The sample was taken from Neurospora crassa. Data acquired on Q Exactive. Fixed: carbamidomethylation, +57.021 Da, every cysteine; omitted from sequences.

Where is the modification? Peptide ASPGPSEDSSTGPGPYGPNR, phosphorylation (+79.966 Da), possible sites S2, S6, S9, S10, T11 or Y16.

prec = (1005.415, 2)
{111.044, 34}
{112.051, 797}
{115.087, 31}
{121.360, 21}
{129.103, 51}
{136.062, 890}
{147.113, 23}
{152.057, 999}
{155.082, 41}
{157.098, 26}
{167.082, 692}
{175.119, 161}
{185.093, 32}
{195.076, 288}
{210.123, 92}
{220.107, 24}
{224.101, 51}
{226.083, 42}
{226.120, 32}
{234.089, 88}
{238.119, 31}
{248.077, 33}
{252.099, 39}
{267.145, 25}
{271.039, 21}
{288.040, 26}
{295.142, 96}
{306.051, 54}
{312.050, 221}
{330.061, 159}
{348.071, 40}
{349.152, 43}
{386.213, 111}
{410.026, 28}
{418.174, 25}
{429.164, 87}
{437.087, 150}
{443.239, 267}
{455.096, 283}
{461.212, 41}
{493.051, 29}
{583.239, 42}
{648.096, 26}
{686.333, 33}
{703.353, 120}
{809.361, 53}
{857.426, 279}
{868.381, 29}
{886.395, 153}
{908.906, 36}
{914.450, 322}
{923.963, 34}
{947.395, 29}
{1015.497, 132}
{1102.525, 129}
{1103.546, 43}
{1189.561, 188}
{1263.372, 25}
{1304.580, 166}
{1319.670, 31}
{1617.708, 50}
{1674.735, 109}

Site: S2. Peptide: AS(ph)PGPSEDSSTGPGPYGPNR. The observation of y16^2 at 809.361, y18^2 at 886.395 and y17 at 1674.735 is consistent with S2 and inconsistent with S6. y18^2 at 886.395, y12 at 1189.561 and y13 at 1304.580 can be explained by S2 but not by S9. Fits S2, not S10: y18^2 at 886.395, y12 at 1189.561 and y13 at 1304.580.

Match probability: 99%
Peak annotations:
y1: 175.119
y3: 386.213
y4: 443.239
y6: 703.353
y8: 857.426
y9: 914.450
y10: 1015.497
y11: 1102.525
y12: 1189.561
y13: 1304.580
y16: 1617.708
y16^2: 809.361
y17: 1674.735
y18^2: 886.395
y6-NH3: 686.333
b3-H3PO4: 238.119
b4-H3PO4: 295.142
internal-PSED: 429.164
internal-PGPSED: 583.239
y11+i: 1103.546